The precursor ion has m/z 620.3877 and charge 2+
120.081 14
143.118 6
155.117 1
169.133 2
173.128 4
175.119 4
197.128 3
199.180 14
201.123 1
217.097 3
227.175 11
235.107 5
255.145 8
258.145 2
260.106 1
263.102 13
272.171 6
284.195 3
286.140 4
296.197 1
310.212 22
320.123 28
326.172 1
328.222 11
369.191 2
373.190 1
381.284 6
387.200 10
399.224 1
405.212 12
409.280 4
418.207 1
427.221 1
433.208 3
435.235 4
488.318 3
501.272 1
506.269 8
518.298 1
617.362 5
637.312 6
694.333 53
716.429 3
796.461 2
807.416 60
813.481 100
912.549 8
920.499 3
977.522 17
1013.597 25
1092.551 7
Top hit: LLTVPVETVLR (confidence 99%)
Mods: none; Elemental formula: C57H102N14O16; Monoisotopic mass: 1238.7598 Da; Precursor error: +0.8 ppm; Share of listed intensity explained: 44%; Cleavages seen: 7 of 10; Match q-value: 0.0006; Measured neutral mass: 1238.761 Da
Ions assigned: 813.481: y7 | 1013.597: y9 | 310.212: b3-H2O | 199.180: a2 | 328.222: b3 | 227.175: b2 | 912.549: y8 | 617.362: y5 | 175.119: y1 | 409.280: b4-H2O | 173.128: int. TV-CO | 488.318: y4 | 716.429: y6 | 197.128: int. VP | 796.461: y7-NH3 | 169.133: int. VP-CO | 326.172: int. PVE | 296.197: int. VPV | 201.123: int. TV | 427.221: int. PVET

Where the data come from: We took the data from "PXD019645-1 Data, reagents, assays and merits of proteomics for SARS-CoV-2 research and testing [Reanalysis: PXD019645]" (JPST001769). The protein sample was treated with trypsin for digestion. MS used: Orbitrap Fusion Lumos.